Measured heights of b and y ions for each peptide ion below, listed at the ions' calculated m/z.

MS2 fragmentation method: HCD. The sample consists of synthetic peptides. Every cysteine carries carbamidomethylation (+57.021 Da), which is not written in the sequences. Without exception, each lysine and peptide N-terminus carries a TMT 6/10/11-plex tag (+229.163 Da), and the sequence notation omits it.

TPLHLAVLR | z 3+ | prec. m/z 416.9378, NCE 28
175.12; I=90 y1+
286.20; I=10 y5++
288.20; I=30 y2+
331.22; I=120 b1+
339.71; I=999 b4++
354.73; I=290 y6++
387.27; I=130 y3+
396.25; I=190 b5++
431.77; I=130 b6++
458.31; I=649 y4+
459.80; I=30 y8++
481.31; I=40 b7++
541.35; I=739 b3+
571.39; I=500 y5+
678.41; I=50 b4+
708.45; I=50 y6+

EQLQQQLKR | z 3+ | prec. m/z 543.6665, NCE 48
175.12; I=519 y1+
266.69; I=20 y2++
323.23; I=10 y3++
359.21; I=549 b1+
387.26; I=20 y4++
451.29; I=20 y5++
487.27; I=999 b2+
532.38; I=20 y2+
571.86; I=40 y7++
600.36; I=370 b3+
635.89; I=70 y8++
645.46; I=30 y3+
728.41; I=270 b4+
773.52; I=20 y4+
856.47; I=90 b5+
901.58; I=30 y5+
984.53; I=50 b6+
1029.64; I=30 y6+
1097.62; I=30 b7+
1142.72; I=20 y7+
1270.78; I=10 y8+

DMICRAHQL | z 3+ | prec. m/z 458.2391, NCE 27
132.10; I=30 y1+
260.16; I=50 y2+
345.20; I=50 b1+
397.22; I=10 y3+
453.23; I=320 b5++
476.24; I=60 b2+
488.75; I=80 b6++
514.76; I=20 y8++
557.28; I=999 b7++
589.32; I=20 b3+
621.31; I=140 b8++
784.39; I=20 y6+